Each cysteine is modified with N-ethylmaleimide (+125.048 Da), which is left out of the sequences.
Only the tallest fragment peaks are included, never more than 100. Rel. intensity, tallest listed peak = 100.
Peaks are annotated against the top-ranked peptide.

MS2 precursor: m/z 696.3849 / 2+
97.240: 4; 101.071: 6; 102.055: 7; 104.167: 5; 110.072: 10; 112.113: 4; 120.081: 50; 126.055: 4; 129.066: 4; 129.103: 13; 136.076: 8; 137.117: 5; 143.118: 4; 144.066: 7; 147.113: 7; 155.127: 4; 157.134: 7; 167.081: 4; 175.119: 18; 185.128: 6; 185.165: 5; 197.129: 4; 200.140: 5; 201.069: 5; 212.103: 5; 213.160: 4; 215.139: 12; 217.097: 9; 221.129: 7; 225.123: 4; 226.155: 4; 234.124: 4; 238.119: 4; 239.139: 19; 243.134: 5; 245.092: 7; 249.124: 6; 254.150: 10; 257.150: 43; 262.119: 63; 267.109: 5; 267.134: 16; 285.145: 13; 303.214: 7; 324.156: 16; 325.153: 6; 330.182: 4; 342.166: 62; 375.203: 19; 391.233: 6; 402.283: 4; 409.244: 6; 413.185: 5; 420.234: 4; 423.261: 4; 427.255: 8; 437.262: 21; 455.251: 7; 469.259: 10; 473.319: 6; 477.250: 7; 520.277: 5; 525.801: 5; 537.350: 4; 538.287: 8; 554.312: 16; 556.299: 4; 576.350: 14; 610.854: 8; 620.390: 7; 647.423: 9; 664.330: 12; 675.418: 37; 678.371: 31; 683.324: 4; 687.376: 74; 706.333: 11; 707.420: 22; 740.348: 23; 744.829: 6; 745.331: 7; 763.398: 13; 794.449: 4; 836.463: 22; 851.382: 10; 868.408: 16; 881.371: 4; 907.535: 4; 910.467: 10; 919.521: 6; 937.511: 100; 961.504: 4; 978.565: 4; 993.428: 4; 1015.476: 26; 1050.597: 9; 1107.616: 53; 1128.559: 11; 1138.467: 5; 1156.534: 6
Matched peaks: 937.511 is y_8; 687.376 is parent-H2O++; 342.166 is b_3; 1107.616 is y_10; 120.081 is F immonium; 257.150 is a_2; 707.420 is y_6; 836.463 is y_7; 175.119 is y_1; 324.156 is b_3-H2O; 267.134 is b_2-H2O; 554.312 is y_10++; 285.145 is b_2; 215.139 is IT internal; 469.259 is y_8++; 1050.597 is y_9; 610.854 is y_11++; 427.255 is a_4; 538.287 is b_5-H2O; 303.214 is y_2; 144.066 is a_1; 455.251 is b_4; 620.390 is y_5; 102.055 is E immonium; 473.319 is y_4; 525.801 is y_9++; 402.283 is y_3; 197.129 is IT-H2O internal; 556.299 is b_5
Interpretation: [+42.0106]-ELGITESFAVKR
Certainty: 70%
Observed mass: 1390.755 Da

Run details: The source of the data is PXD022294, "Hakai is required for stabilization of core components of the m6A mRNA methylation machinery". The sample was obtained from Drosophila melanogaster. Proteins were proteolysed with trypsin. MS instrument: Q Exactive Plus | fragmentation: HCD.